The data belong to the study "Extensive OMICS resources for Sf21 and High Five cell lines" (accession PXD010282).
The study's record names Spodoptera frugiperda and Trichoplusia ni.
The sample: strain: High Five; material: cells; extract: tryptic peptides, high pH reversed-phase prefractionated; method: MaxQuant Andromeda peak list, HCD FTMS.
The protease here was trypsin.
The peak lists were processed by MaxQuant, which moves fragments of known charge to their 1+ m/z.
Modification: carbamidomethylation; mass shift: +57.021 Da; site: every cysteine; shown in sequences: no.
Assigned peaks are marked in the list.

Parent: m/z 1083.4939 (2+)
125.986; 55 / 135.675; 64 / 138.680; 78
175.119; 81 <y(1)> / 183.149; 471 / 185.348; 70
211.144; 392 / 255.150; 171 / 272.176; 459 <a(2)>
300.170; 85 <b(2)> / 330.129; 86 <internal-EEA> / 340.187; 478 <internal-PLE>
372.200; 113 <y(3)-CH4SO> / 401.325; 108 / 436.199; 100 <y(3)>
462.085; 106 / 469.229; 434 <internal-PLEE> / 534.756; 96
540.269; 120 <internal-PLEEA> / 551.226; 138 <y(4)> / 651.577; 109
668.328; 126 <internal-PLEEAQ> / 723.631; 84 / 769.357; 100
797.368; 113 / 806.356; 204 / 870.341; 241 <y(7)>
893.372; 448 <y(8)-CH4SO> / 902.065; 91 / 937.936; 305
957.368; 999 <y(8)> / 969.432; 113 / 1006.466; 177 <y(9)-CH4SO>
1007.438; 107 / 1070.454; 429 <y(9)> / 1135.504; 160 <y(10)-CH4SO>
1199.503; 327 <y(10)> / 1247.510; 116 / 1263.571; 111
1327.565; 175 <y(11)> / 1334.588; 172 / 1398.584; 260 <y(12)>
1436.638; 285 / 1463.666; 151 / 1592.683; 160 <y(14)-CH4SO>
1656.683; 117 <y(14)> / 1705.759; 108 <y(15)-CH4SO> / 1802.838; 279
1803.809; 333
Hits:
* WLPLEEAQEISGFDDM(ox)NR - 99%
Chemical formula: C94H140N24O33S
Bonds covered: 11 of 17
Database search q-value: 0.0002
Taxon: Trichoplusia ni